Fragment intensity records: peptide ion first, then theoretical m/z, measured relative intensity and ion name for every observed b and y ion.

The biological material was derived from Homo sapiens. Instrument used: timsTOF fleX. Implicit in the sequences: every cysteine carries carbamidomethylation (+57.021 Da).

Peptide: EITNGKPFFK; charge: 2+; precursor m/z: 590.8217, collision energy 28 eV
(294.181, 48) = y(2)
(344.182, 41) = b(3)
(538.302, 47) = y(4)
(666.397, 66) = y(5)
(723.419, 52) = y(6)
(837.462, 50) = y(7)
(887.462, 66) = b(8)
(938.509, 100) = y(8)

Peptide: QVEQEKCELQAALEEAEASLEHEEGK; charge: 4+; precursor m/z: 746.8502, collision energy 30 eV
(564.762, 62) = y(10)++
(572.769, 92) = b(9)++
(599.278, 31) = y(5)
(614.278, 44) = b(5)
(664.802, 20) = y(12)++
(728.321, 29) = y(6)
(729.323, 90) = y(13)++
(785.865, 100) = y(14)++
(856.902, 57) = y(16)++
(920.932, 43) = y(17)++
(928.437, 64) = y(8)
(999.474, 10) = y(9)
(1031.446, 88) = b(8)
(1128.517, 33) = y(10)
(1199.554, 26) = y(11)
(1328.596, 31) = y(12)

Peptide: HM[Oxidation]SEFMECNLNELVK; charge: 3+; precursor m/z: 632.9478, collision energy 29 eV
(372.134, 20) = b(3)
(488.308, 41) = y(4)
(501.176, 32) = b(4)
(559.779, 55) = y(9)++
(602.351, 9) = y(5)
(648.245, 100) = b(5)
(648.246, 94) = b(10)++
(715.435, 43) = y(6)
(779.285, 32) = b(6)
(829.478, 12) = y(7)
(908.328, 20) = b(7)
(989.508, 11) = y(8)
(1068.358, 12) = b(8)

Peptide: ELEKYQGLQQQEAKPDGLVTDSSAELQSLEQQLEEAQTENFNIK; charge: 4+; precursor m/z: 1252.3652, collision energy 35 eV
(260.197, 57) = y(2)
(374.240, 53) = y(3)
(635.351, 21) = y(5)
(764.394, 29) = y(6)
(791.393, 9) = b(6)
(865.441, 91) = y(7)
(993.500, 23) = y(8)
(1217.616, 25) = b(10)
(1229.608, 100) = b(22)++
(1545.754, 40) = b(13)

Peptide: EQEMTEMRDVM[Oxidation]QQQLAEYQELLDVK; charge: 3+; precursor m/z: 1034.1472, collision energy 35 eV
(361.208, 25) = y(3)
(474.292, 13) = y(4)
(568.795, 87) = y(9)++
(587.376, 55) = y(5)
(698.781, 56) = b(11)++
(716.419, 71) = y(6)
(748.282, 61) = b(6)
(788.914, 67) = y(13)++
(826.839, 52) = b(13)++
(844.477, 74) = y(7)
(852.944, 76) = y(14)++
(890.869, 94) = b(14)++
(947.411, 74) = b(15)++
(982.929, 61) = b(16)++
(1007.541, 70) = y(8)
(1033.509, 11) = y(17)++
(1047.450, 75) = b(17)++
(1111.560, 26) = y(18)++
(1136.583, 11) = y(9)
(1207.620, 60) = y(10)
(1314.075, 100) = b(21)++
(1320.705, 13) = y(11)
(1370.617, 49) = b(22)++
(1428.130, 51) = b(23)++

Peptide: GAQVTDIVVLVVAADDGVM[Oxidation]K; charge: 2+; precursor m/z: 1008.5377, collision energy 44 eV
(450.238, 65) = y(4)
(565.265, 31) = y(5)
(572.267, 43) = b(6)
(685.352, 91) = b(7)
(751.329, 81) = y(7)
(784.420, 100) = b(8)
(822.366, 72) = y(8)
(883.488, 69) = b(9)
(921.435, 80) = y(9)
(996.572, 99) = b(10)
(1020.503, 12) = y(10)
(1095.641, 68) = b(11)
(1133.587, 31) = y(11)
(1194.709, 79) = b(12)
(1232.656, 15) = y(12)
(1265.746, 28) = b(13)
(1331.724, 53) = y(13)

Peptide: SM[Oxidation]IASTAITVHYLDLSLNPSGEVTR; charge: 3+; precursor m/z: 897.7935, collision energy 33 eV
(276.167, 68) = y(2)
(348.159, 60) = b(3)
(419.196, 74) = b(4)
(506.228, 61) = b(5)
(561.299, 83) = y(5)
(586.817, 83) = y(11)++
(607.276, 24) = b(6)
(644.331, 53) = y(12)++
(648.331, 37) = y(6)
(678.313, 28) = b(7)
(702.863, 51) = b(13)++
(745.384, 72) = y(7)
(760.377, 40) = b(14)++
(816.919, 76) = b(15)++
(859.427, 50) = y(8)
(860.435, 100) = b(16)++
(892.444, 73) = b(9)
(900.468, 72) = y(16)++
(916.977, 49) = b(17)++
(972.511, 48) = y(9)
(973.998, 70) = b(18)++
(991.513, 20) = b(10)
(1043.052, 60) = y(19)++
(1059.543, 8) = y(10)
(1093.576, 58) = y(20)++
(1137.092, 39) = y(21)++
(1172.611, 55) = y(22)++
(1229.153, 80) = y(23)++

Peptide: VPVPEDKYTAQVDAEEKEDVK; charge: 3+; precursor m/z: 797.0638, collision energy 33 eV
(296.197, 99) = b(3)
(515.266, 92) = b(9)++
(531.751, 66) = y(9)++
(614.814, 97) = b(11)++
(618.346, 37) = y(5)
(645.315, 54) = y(11)++
(664.348, 54) = b(12)++
(747.388, 100) = y(6)
(765.414, 54) = b(7)
(886.423, 89) = b(16)++
(928.477, 67) = b(8)
(947.468, 62) = y(8)
(998.971, 49) = y(17)++
(1047.497, 82) = y(18)++
(1062.495, 68) = y(9)
(1072.505, 76) = b(19)++
(1100.562, 37) = b(10)
(1122.039, 32) = b(20)++
(1360.659, 57) = y(12)

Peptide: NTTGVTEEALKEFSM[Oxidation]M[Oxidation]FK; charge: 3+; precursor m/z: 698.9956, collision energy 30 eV
(473.235, 48) = b(5)
(540.249, 25) = y(8)++
(574.283, 29) = b(6)
(675.284, 28) = y(5)
(696.831, 30) = y(11)++
(703.326, 26) = b(7)
(761.352, 72) = y(12)++
(811.876, 83) = y(13)++
(822.352, 40) = y(6)
(861.410, 51) = y(14)++
(889.921, 34) = y(15)++
(903.405, 11) = b(9)
(940.444, 100) = y(16)++
(951.395, 19) = y(7)
(990.968, 11) = y(17)++
(1079.490, 21) = y(8)
(1521.696, 6) = y(12)

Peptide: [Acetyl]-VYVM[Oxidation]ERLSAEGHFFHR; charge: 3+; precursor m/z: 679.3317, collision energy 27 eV
(418.702, 9) = b(6)++
(465.222, 22) = y(7)++
(475.244, 71) = b(7)++
(518.760, 100) = b(8)++
(600.799, 95) = y(10)++
(618.800, 43) = b(10)++
(647.311, 90) = b(11)++
(743.371, 49) = y(12)++
(743.374, 78) = y(5)
(800.395, 22) = y(6)
(836.397, 52) = b(6)
(929.438, 52) = y(7)
(931.438, 73) = b(15)++
(949.481, 51) = b(7)
(1000.475, 49) = y(8)
(1036.513, 48) = b(8)
(1087.507, 33) = y(9)
(1200.591, 9) = y(10)

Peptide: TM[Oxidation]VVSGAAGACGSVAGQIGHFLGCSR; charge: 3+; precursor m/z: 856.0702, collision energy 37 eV
(348.159, 100) = b(3)
(447.227, 27) = b(4)
(479.203, 43) = y(4)
(534.259, 44) = b(5)
(591.281, 48) = b(6)
(592.287, 7) = y(5)
(662.318, 56) = b(7)
(733.355, 25) = b(8)
(739.356, 16) = y(6)
(744.872, 31) = y(14)++
(773.383, 19) = y(15)++
(876.414, 55) = y(7)
(888.917, 61) = y(17)++
(917.428, 47) = y(18)++
(933.436, 40) = y(8)
(952.946, 43) = y(19)++
(988.465, 53) = y(20)++
(1016.976, 88) = y(21)++
(1060.492, 52) = y(22)++
(1110.026, 46) = y(23)++
(1159.560, 40) = y(24)++
(1302.637, 53) = y(12)

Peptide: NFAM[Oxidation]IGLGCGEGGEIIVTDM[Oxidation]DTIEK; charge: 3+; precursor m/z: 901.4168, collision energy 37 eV
(389.239, 62) = y(3)
(480.191, 87) = b(4)
(534.250, 63) = y(9)++
(593.275, 49) = b(5)
(605.314, 36) = y(5)
(647.334, 67) = y(11)++
(752.349, 27) = y(6)
(763.381, 22) = b(7)
(768.877, 79) = y(14)++
(820.402, 21) = b(8)
(867.376, 21) = y(7)
(968.424, 100) = y(8)
(970.435, 11) = y(18)++
(980.433, 22) = b(9)
(1026.977, 51) = y(19)++
(1037.454, 42) = b(10)
(1055.488, 16) = y(20)++
(1067.493, 54) = y(9)
(1112.030, 9) = y(21)++
(1166.497, 41) = b(11)
(1180.577, 9) = y(10)
(1185.547, 79) = y(22)++
(1223.518, 38) = b(12)
(1293.661, 9) = y(11)
(1409.582, 8) = b(14)
(1479.725, 48) = y(13)
(1522.667, 43) = b(15)